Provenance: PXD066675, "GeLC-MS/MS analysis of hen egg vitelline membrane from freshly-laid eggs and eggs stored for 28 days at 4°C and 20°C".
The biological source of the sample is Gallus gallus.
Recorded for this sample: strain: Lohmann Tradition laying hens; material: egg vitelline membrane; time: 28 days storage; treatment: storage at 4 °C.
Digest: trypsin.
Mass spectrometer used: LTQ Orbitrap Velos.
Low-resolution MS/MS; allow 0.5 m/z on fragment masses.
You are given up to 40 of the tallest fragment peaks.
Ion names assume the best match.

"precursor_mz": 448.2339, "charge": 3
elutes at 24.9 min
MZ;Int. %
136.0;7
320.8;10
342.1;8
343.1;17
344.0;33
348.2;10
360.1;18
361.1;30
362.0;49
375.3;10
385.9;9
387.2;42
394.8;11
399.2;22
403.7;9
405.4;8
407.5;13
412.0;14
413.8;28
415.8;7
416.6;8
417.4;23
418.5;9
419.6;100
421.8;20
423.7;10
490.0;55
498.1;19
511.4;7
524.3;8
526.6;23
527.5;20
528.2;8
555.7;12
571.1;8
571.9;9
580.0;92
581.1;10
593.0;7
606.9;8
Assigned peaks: {"136.0": "imm(Y)", "320.8": "y5^2+", "348.2": "b3", "387.2": "y9^3+", "399.2": "y3", "419.6": "y10^3+", "580.0": "y9^2+"}
Proposed peptide: SPYQQVLQHSR
Confidence in the match: very high
Modifications: none
Mass error: +0.7 ppm
Share of listed intensity explained: 35%